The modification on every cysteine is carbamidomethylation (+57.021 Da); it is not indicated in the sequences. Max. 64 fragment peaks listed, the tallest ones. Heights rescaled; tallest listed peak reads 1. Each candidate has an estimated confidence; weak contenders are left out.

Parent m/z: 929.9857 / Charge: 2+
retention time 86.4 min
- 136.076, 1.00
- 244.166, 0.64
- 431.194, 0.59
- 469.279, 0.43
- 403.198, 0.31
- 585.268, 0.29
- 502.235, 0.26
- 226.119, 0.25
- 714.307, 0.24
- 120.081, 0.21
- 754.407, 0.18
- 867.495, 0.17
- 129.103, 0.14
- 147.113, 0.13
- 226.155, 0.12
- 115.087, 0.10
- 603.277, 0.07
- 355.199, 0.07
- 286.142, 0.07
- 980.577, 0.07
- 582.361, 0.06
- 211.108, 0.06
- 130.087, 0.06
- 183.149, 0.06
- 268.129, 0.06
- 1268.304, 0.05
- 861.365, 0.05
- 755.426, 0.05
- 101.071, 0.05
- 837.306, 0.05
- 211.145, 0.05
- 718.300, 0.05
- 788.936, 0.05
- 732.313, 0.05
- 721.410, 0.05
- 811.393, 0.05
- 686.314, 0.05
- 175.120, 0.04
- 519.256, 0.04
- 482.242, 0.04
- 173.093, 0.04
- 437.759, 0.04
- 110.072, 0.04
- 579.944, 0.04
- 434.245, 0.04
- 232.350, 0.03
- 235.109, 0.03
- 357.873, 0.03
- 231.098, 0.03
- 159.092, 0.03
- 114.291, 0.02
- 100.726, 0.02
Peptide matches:
1. IN[-17.0265]GYATEFLIGDLPQPK | likely
Observed mass: 1857.957 Da
Explained peaks:
101.071  Q immonium
120.081  F immonium
129.103  y1-H2O
130.087  y1-NH3
136.076  Y immonium
147.113  y1
173.093  internal-AT
183.149  internal-LP-CO
211.108  b2
211.145  internal-LP
226.119  internal-PQ
226.155  y2-H2O
231.098  internal-TE
235.109  internal-YA
244.166  y2
268.129  b3
286.142  internal-IGD
355.199  y3-NH3
403.198  a4
431.194  b4
434.245  y8 2+
469.279  y4
502.235  b5
582.361  y5
585.268  b6-H2O
603.277  b6
714.307  b7-H2O
732.313  b7
754.407  y7
867.495  y8
980.577  y9

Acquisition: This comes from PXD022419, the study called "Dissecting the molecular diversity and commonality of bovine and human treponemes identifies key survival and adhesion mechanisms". Sample conditions: material: cell pellet. Proteolysis was carried out with trypsin. MS/MS acquired on Q Exactive.